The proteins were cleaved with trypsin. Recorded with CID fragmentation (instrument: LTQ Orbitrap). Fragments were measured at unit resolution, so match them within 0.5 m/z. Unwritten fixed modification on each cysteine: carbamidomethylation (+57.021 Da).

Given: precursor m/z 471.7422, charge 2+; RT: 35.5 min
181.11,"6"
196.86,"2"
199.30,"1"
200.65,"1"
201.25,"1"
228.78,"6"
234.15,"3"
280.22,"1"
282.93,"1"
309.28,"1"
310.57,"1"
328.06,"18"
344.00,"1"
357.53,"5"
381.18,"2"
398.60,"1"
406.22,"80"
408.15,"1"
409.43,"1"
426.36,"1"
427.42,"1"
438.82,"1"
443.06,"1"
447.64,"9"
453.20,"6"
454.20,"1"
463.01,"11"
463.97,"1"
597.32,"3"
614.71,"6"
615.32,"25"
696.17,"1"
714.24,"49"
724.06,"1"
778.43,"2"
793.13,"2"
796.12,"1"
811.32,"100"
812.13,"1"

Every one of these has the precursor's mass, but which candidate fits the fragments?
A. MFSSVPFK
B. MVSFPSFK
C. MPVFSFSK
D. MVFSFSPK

MPVFSFSK (C).

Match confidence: 99%
Fragment assignments: 228.78 is b2 | 234.15 is y2 | 328.06 is b3 | 357.53 is y6 2+ | 381.18 is y3 | 406.22 is y7 2+ | 597.32 is y5-H2O | 615.32 is y5 | 714.24 is y6 | 811.32 is y7 | 812.13 is y7 iso1